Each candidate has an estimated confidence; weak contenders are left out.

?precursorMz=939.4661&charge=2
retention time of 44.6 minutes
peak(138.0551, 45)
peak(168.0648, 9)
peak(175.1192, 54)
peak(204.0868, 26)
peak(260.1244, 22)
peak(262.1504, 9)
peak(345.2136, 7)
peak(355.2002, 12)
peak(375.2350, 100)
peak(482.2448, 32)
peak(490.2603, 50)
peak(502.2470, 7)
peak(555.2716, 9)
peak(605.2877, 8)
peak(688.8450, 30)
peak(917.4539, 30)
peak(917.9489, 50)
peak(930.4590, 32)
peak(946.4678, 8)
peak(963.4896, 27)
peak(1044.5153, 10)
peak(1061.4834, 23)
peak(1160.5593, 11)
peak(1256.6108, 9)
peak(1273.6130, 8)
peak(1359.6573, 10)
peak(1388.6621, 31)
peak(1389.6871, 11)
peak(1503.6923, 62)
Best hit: TGTIEAQVDTTRDDISR (prob. 0.99)
PTMs: none
Molecular formula: C75H128N24O32
Error: +2.7 ppm
Cleavages seen: 8 of 16
Observed mass: 1876.918 Da
Matched peaks: y1 175.1192, b3 260.1244, y2 262.1504, b4-H2O 355.2002, y3 375.2350, y8++ 482.2448, y4 490.2603, b5 502.2470, b6-H2O 555.2716, y5 605.2877, y12++ 688.8450, p-H2O++ 930.4590, y8-NH3 946.4678, y8 963.4896, y9-NH3 1061.4834, y10-NH3 1160.5593, b12-NH3 1256.6108, y12-NH3 1359.6573, b13 1388.6621, b14 1503.6923

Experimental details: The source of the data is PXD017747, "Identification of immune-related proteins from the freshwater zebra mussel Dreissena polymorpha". Source organism: Dreissena polymorpha. Digested with trypsin. Instrument: Q Exactive HF.